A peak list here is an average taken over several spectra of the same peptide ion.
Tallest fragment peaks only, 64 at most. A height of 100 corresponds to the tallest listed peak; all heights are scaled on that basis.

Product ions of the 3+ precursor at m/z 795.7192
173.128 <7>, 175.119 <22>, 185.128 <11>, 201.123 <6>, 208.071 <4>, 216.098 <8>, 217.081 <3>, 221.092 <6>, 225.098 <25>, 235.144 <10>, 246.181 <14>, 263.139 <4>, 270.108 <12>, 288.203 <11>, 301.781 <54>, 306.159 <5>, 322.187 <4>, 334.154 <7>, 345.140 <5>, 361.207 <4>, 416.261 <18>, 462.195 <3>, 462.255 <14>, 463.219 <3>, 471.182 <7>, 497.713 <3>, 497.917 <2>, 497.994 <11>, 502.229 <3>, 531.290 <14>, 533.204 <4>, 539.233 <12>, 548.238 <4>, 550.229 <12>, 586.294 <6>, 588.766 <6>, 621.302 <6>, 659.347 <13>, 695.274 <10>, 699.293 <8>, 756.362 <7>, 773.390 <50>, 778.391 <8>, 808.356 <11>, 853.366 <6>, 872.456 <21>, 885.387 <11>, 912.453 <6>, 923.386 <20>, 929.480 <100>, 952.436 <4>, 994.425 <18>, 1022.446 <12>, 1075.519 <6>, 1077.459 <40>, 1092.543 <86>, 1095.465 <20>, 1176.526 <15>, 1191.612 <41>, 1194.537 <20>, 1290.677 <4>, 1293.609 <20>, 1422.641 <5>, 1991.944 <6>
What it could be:
1. SHPGSNDLDATVVYGVNQDQLR (99%)
Modifications: none; Calculated mass: 2384.1357 Da; Backbone bonds with an ion: 16 of 21; Protein match: D-erythrose-4-phosphate dehydrogenase (epd, P0A9B6)
What each peak is:
173.128 <7> "internal TV-CO", 175.119 <22> "y1", 185.128 <11> "none", 201.123 <6> "internal TV", 208.071 <4> "none", 216.098 <8> "none", 217.081 <3> "none", 221.092 <6> "internal YG", 225.098 <25> "b2", 235.144 <10> "internal VY-CO", 246.181 <14> "none", 263.139 <4> "internal VY", 270.108 <12> "none", 288.203 <11> "y2", 301.781 <54> "none", 306.159 <5> "none", 322.187 <4> "none", 334.154 <7> "none", 345.140 <5> "none", 361.207 <4> "none", 416.261 <18> "y3", 462.195 <3> "b9++", 462.255 <14> "none", 463.219 <3> "none", 471.182 <7> "internal PGSND", 497.713 <3> "b10++", 497.917 <2> "none", 497.994 <11> "none", 502.229 <3> "none", 531.290 <14> "y4", 533.204 <4> "none", 539.233 <12> "b11-H2O++", 548.238 <4> "b11++", 550.229 <12> "none", 586.294 <6> "none", 588.766 <6> "b12-H2O++", 621.302 <6> "none", 659.347 <13> "y5", 695.274 <10> "b7", 699.293 <8> "none", 756.362 <7> "y6-NH3", 773.390 <50> "y6", 778.391 <8> "none", 808.356 <11> "b8", 853.366 <6> "none", 872.456 <21> "y7", 885.387 <11> "none", 912.453 <6> "y8-NH3", 923.386 <20> "b9", 929.480 <100> "y8", 952.436 <4> "none", 994.425 <18> "b10", 1022.446 <12> "none", 1075.519 <6> "y9-NH3", 1077.459 <40> "b11-H2O", 1092.543 <86> "y9", 1095.465 <20> "b11", 1176.526 <15> "b12-H2O", 1191.612 <41> "y10", 1194.537 <20> "b12", 1290.677 <4> "y11", 1293.609 <20> "b13", 1422.641 <5> "none", 1991.944 <6> "none"

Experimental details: The sample was taken from Escherichia coli. Spectra were acquired by HCD fragmentation.